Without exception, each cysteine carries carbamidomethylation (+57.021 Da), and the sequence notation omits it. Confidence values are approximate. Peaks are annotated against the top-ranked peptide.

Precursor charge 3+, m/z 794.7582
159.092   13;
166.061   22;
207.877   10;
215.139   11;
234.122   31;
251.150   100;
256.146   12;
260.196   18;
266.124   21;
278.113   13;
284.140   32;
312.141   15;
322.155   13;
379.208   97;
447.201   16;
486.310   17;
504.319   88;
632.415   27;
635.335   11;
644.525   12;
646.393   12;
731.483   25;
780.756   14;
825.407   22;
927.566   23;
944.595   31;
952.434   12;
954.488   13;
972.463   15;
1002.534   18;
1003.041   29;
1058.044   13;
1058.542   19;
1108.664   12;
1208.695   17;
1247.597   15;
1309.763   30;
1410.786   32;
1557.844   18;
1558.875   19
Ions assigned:
* 251.150 = b2
* 379.208 = b3
* 504.319 = y4
* 1410.786 = y12
* 284.140 = internal-PW
* 944.595 = y8
* 1309.763 = y11
* 1003.041 = y16++ 13C
* 632.415 = y5
* 731.483 = y6
* 927.566 = y8-NH3
* 825.407 = b6
* 266.124 = internal-HQ
* 1058.542 = y17-NH3++ 13C
* 1557.844 = y13
* 1002.534 = y16++
* 260.196 = y2
* 1208.695 = y10
* 486.310 = y4-H2O
* 447.201 = internal-PWY
* 972.463 = b7
* 1058.044 = y17-NH3++
* 278.113 = internal-YN
* 159.092 = immonium W
* 256.146 = internal-PW-CO
Peptide: IHQPWYFTTTYNVVKPFLK [0.99]
Intensity explained: 77%
Backbone bonds with an ion: 11 of 18
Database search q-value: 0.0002
From protein: Retinaldehyde-binding protein 1 (RLBP1, P12271)
Protein positions: 241-259
Species: Homo sapiens
Termini: one end was not made by the enzyme
Order not fixed by the main ion series: I1-H2, P4-Y6, T10-Y11, N12-V13, P16-F17, L18-K19

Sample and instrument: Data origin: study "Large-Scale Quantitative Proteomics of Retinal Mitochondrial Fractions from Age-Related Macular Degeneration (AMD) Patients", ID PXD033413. The sample was sourced from Homo sapiens. Conditions of this sample: material: retinal pigment epithelium, organelle-enriched fraction; clinical group: early AMD (Minnesota Grading System stage 2). Proteolysis: trypsin. Spectra from Orbitrap Fusion Lumos.